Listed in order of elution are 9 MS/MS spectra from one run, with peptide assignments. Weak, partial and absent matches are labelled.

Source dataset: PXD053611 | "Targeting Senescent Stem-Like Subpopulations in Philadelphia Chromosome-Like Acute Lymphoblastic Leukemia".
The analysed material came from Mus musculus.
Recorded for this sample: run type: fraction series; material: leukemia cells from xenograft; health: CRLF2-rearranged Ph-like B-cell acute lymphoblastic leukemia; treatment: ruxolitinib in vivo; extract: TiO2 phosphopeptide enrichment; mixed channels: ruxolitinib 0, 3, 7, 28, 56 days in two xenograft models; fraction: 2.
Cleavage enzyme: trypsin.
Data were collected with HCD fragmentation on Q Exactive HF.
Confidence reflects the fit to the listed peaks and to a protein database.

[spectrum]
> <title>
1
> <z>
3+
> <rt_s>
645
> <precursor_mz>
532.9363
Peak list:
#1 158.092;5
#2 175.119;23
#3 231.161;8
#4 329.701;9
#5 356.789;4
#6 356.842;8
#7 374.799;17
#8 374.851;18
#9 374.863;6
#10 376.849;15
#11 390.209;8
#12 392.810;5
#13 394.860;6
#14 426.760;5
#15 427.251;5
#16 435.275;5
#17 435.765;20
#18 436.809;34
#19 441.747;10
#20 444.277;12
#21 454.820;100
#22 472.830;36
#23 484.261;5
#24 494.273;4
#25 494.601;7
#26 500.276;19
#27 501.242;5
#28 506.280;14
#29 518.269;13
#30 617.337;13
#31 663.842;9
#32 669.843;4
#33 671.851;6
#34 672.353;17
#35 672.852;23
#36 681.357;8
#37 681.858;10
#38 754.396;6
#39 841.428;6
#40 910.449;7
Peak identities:
y1 +R: 175.12
y3 +SQ: 390.21
y4 +Q: 518.27
y5 +V: 617.34
y6 +H: 754.40
y7 +S: 841.43
b1^2 +(+304.21)-R: 231.16
y1-NH3: 158.09
y4-NH3: 501.24
y8-H3PO4: 910.45
b3-H3PO4^2: 329.70
b5-H3PO4^2: 441.75
parent-H3PO4^3: 500.28
Top candidate: (+304.21)-RQS(+79.97)SHVQSQR 98%
Intensity explained: 25%; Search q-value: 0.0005; Source protein: Stomatin (Stom, P54116); Position in protein: 5-14; Residues the ladder does not order: Q2-S3, S8-Q9

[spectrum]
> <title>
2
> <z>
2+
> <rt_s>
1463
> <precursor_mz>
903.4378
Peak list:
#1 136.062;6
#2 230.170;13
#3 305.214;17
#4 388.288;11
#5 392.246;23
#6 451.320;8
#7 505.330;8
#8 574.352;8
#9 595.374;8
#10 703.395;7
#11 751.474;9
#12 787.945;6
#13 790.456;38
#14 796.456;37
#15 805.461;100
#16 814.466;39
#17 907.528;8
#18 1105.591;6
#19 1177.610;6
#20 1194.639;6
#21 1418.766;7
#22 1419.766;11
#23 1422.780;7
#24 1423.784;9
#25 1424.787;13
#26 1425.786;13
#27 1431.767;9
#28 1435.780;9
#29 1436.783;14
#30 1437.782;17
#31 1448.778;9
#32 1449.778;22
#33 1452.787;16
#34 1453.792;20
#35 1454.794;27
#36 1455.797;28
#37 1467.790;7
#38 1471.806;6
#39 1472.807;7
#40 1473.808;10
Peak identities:
y1 +K(+304.21): 451.32
y3 +SG: 595.37
y4 +R: 751.47
b1 +(+304.21)-S: 392.25
b2 +I: 505.33
y6-H3PO4: 907.53
b3-H3PO4: 574.35
b4-H3PO4: 703.40
tag ion: 305.21
Top candidate: (+304.21)-SIS(+79.97)ESS(+79.97)RSGK(+304.21) 60% or (+304.21)-SIS(+79.97)ES(+79.97)SRSGK(+304.21) 30%
These differ only in where the modification sits.
Source protein: Pinin (Pnn, O35691); Position in protein: 698-707

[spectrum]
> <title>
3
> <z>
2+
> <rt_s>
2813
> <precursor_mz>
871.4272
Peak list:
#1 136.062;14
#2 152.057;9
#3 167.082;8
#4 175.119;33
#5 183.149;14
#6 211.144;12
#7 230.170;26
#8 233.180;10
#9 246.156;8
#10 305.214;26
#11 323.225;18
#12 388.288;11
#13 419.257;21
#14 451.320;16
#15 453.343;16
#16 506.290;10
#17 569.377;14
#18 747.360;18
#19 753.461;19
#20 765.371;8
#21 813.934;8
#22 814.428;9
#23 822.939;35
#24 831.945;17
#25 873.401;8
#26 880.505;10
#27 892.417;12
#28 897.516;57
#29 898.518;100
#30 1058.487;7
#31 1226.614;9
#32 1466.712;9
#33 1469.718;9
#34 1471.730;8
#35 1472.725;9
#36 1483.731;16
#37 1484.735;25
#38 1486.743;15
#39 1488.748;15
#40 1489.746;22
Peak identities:
y1 +R: 175.12
y2 +A: 246.16
y5 +PLL: 569.38
y7 +PS: 753.46
y9 +GS: 897.52
b1 +(+304.21)-N: 419.26
b2 +S: 506.29
b5-H3PO4: 747.36
tag ion: 305.21
Top candidate: (+304.21)-NSGS(+79.97)DGSPSPLLAR 75% or (+304.21)-NSGSDGS(+79.97)PSPLLAR 25%
These differ only in where the modification sits.
Source protein: Nck-associated protein 5-like (Nckap5l, Q6GQX2); Position in protein: 486-499

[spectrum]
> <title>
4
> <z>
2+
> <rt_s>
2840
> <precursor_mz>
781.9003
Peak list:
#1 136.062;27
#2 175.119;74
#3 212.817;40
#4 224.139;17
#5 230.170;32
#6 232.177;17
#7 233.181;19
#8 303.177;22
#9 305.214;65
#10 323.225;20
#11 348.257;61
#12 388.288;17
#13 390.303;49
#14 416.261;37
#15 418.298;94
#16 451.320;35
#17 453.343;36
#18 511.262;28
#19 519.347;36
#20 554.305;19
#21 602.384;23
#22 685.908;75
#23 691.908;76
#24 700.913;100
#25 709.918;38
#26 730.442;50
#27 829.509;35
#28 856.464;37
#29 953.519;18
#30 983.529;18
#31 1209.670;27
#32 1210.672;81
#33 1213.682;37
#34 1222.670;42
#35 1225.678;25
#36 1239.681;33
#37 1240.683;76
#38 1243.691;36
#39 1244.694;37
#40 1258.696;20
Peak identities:
y1 +R: 175.12
y2 +Q: 303.18
y3 +L: 416.26
b1 +(+304.21)-L: 418.30
b2 +T: 519.35
b3-CH4SO: 602.38
b4-CH4SO: 730.44
b5-CH4SO: 829.51
a1: 390.30
tag ion: 305.21
Top candidate: (+304.21)-LTM(+15.99)QVSS(+79.97)LQR 65% or (+304.21)-LTM(+15.99)QVS(+79.97)SLQR 30%
These differ only in where the modification sits.
Source protein: Protein DEK (Dek, Q7TNV0); Position in protein: 70-79

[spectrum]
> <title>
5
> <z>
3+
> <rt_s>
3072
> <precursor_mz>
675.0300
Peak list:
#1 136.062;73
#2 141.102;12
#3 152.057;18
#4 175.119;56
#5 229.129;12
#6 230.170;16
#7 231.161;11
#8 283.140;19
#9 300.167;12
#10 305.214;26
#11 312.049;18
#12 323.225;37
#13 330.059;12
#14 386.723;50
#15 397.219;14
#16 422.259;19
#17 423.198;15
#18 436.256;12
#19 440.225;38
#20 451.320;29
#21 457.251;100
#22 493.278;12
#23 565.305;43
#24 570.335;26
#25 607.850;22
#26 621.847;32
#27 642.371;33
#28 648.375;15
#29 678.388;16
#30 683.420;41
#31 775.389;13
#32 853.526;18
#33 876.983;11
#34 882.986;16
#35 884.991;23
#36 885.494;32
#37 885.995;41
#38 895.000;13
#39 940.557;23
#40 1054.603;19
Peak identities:
y1 +R: 175.12
y4 +PAN: 457.25
y4^2: 229.13
y5 +L: 570.34
y6 +L: 683.42
y8 +GI: 853.53
y9 +S: 940.56
y10 +N: 1054.60
b1^2 +(+304.21)-R: 231.16
y4-NH3: 440.23
b4-H3PO4^2: 386.72
b5-H3PO4^2: 436.26
b6-H3PO4^2: 493.28
b8-H3PO4^2: 565.31
b9-H3PO4^2: 621.85
b10-H3PO4^2: 678.39
parent-H3PO4^3: 642.37
int. PAN: 283.14
tag ion: 305.21
Top candidate: (+304.21)-RQNS(+79.97)VNSGILLPANR 99%
Intensity explained: 56%; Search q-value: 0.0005; Source protein: PH domain leucine-rich repeat-containing protein phosphatase 2 (Phlpp2, Q8BXA7); Position in protein: 1204-1218; Residues the ladder does not order: Q2-V5, G8-I9, P12-N14

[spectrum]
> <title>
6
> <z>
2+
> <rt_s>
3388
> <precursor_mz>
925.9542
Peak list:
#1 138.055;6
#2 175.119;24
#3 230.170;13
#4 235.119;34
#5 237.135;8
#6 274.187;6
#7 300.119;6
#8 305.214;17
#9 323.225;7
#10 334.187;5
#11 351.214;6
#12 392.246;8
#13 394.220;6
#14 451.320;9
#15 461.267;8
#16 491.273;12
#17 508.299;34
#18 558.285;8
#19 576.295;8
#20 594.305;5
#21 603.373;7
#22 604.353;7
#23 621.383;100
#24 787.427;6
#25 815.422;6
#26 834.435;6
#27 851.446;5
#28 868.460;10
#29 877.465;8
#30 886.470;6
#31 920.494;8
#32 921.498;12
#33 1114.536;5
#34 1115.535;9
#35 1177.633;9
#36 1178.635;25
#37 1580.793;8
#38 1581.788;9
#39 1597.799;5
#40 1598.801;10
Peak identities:
y1 +R: 175.12
y2 +V: 274.19
y4 +PH: 508.30
y5 +I: 621.38
y8 +PSD: 920.49
y11 +SGL: 1177.63
b1 +(+304.21)-S: 392.25
y3-NH3: 394.22
y4-NH3: 491.27
y5-NH3: 604.35
b2-H3PO4: 461.27
b3-H3PO4: 576.30
int. PH: 235.12
int. HV: 237.14
int. PSD: 300.12
int. PHV: 334.19
tag ion: 305.21
Top candidate: (+304.21)-SS(+79.97)DSGLPSDIPHVR 65% or (+304.21)-SSDS(+79.97)GLPSDIPHVR 20% or (+304.21)-SSDSGLPS(+79.97)DIPHVR 5%
These differ only in where the modification sits.
Source protein: Trem-like transcript 1 protein (Treml1, Q8K558); Position in protein: 228-241

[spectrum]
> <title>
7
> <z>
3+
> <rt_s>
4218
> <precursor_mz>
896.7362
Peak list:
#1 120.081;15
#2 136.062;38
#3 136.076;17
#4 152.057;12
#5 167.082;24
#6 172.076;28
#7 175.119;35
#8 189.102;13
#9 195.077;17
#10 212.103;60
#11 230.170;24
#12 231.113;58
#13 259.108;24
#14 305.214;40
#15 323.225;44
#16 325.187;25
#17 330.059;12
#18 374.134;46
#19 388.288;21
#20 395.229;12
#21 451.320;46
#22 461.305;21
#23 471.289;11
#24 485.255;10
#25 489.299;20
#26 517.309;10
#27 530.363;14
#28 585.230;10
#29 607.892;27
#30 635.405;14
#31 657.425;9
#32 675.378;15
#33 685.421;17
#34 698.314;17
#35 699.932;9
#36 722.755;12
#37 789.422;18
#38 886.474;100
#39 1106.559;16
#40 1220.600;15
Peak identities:
y1 +R: 175.12
y5: 517.31
y7 +GT: 675.38
y8 +N: 789.42
y9 +P: 886.47
y11 +GY: 1106.56
y12 +N: 1220.60
b2-H3PO4: 259.11
b3-H3PO4: 374.13
b5-H3PO4: 585.23
b6-H3PO4: 698.31
int. PNL: 325.19
Imm-F: 120.08
Imm-Y: 136.08
Top candidate: (+42.01)-S(+79.97)FDPNLLHNNGHNGYPNGTSAALR 90%
Intensity explained: 37%; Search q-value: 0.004; Source protein: Cold shock domain-containing protein E1 (Csde1, Q91W50); Position in protein: 2-25; Residues the ladder does not order: S1-H12, G14-Y15, G18-T19, S20-L23

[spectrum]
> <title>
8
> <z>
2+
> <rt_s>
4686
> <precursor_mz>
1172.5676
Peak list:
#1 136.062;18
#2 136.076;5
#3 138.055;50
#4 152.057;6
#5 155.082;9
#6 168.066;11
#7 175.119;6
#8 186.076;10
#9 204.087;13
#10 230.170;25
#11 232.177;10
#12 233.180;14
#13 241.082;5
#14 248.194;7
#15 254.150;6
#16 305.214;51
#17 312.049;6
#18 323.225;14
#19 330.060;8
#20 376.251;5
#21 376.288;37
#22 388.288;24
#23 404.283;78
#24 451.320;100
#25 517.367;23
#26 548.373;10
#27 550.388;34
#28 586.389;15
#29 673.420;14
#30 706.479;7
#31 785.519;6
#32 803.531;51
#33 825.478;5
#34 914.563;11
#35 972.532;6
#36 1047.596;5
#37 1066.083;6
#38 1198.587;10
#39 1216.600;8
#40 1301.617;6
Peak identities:
y1 +K(+304.21): 451.32
y2 +V: 550.39
y4 +GV: 706.48
y5 +P: 803.53
y7 +DE: 1047.60
b1 +(+304.21)-V: 404.28
b2 +L: 517.37
y6-H2O: 914.56
b3-H3PO4: 586.39
b4-H3PO4: 673.42
a1: 376.29
int. PG: 155.08
int. PGV: 254.15
tag ion: 305.21
Top candidate: (+304.21)-VLS(+79.97)STS(+79.97)EEDEPGVVK(+304.21) 45% or (+304.21)-VLS(+79.97)ST(+79.97)SEEDEPGVVK(+304.21) 25% or (+304.21)-VLSS(+79.97)TS(+79.97)EEDEPGVVK(+304.21) 15% or (+304.21)-VLSS(+79.97)T(+79.97)SEEDEPGVVK(+304.21) 10%
These differ only in where the modification sits.
Source protein: Nuclear receptor coactivator 7 (Ncoa7, Q6DFV7); Position in protein: 209-223

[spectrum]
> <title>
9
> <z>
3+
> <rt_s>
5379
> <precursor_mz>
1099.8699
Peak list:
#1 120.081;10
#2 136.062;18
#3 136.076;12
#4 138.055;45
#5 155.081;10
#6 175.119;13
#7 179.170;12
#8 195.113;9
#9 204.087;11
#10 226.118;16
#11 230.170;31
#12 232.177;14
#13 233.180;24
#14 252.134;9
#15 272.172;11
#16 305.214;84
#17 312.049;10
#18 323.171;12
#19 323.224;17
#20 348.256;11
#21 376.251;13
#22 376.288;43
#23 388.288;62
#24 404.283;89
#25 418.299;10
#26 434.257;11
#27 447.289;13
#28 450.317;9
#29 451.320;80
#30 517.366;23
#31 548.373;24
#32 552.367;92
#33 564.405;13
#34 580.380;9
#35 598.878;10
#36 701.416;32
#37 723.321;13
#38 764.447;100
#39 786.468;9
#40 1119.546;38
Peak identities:
y1 +K(+304.21): 451.32
y2 +T: 552.37
y4 +PD: 764.45
y5^2 +K(+304.21): 598.88
y8^2 +VEF: 786.47
b1 +(+304.21)-V: 404.28
b2 +I: 517.37
b4-H3PO4: 701.42
b8-H3PO4: 1119.55
a1: 376.29
int. FK(+304.21): 580.38
Imm-F: 120.08
tag ion: 305.21
Top candidate: (+304.21)-VIS(+79.97)DSESDIGGS(+79.97)DVEFK(+304.21)PDTK(+304.21) 50% or (+304.21)-VISDS(+79.97)ESDIGGS(+79.97)DVEFK(+304.21)PDTK(+304.21) 25% or (+304.21)-VISDSES(+79.97)DIGGS(+79.97)DVEFK(+304.21)PDTK(+304.21) 10%
These differ only in where the modification sits.